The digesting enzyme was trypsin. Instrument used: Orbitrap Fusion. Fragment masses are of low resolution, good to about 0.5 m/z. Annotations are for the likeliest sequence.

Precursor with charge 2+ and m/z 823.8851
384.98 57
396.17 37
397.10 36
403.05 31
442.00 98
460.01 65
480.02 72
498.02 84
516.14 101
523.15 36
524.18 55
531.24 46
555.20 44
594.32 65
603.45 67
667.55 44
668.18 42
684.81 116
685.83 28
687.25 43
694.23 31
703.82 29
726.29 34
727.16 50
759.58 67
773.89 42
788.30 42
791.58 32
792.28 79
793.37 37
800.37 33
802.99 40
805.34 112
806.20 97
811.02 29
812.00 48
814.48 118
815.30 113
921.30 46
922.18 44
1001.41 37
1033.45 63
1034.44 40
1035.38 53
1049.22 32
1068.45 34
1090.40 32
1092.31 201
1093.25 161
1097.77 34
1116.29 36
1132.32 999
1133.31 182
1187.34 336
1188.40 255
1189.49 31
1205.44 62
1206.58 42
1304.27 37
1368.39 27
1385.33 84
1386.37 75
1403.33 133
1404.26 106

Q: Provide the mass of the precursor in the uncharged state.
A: Applying (m/z − 1.00728) × 2 yields 1645.756 Da.

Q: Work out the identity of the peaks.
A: y5 531.24, y9 1035.38, y10 +G 1092.31, y11 +I 1205.44, y12 +Y 1368.39, y12++ 684.81, b3 +DYY 442.00, b4 +I 555.20, b9 1116.29, b11 +ST 1304.27, b12 +V 1403.33, b12-H2O 1385.33, prec-H2O++ 814.48, y10 isotope 1093.25, y11 isotope 1206.58, b12-H2O isotope 1386.37, b12 isotope 1404.26

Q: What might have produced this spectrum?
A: DYYIGEM(+15.99)DLSTVPK
Reliability: near certain, 99%

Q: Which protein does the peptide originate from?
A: Cytochrome b5 heme-binding domain-containing protein (KP509_09G095800, A0A8T2U3L4), residues 70 to 83.

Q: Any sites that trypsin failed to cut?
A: Zero missed sites.